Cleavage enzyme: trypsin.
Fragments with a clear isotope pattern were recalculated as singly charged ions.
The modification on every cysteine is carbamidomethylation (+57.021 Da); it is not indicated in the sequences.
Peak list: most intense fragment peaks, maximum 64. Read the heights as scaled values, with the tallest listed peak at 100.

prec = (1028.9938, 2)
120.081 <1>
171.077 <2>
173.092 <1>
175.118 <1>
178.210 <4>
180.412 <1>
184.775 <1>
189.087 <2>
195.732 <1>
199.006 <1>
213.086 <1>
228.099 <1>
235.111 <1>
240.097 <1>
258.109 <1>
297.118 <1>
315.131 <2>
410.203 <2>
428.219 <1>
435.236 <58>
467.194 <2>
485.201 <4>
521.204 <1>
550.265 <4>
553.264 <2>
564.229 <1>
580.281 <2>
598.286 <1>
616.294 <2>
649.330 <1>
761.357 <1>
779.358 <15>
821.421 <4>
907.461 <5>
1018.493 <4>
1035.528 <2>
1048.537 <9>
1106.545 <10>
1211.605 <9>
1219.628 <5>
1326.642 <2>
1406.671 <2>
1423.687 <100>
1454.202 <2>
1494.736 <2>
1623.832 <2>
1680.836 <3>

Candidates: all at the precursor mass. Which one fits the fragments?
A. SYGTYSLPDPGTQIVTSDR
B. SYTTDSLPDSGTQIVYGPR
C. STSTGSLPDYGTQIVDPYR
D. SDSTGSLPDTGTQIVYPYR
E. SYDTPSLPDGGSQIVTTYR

Candidate C, STSTGSLPDYGTQIVDPYR. The matched b and y ions number 2 for A, 1 for B, 11 for C, 2 for D and 2 for E.

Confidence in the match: very strong
Fragment annotation:
- b2-H2O, 171.08
- y1, 175.12
- b2, 189.09
- internal-PD, 213.09
- b3-H2O, 258.11
- y3, 435.24
- y4, 550.27
- b7-H2O, 616.29
- y5, 649.33
- y9, 1048.54
- y10, 1211.61
- y11, 1326.64
- y12-NH3, 1406.67
- y12, 1423.69
- y14, 1623.83
- y15, 1680.84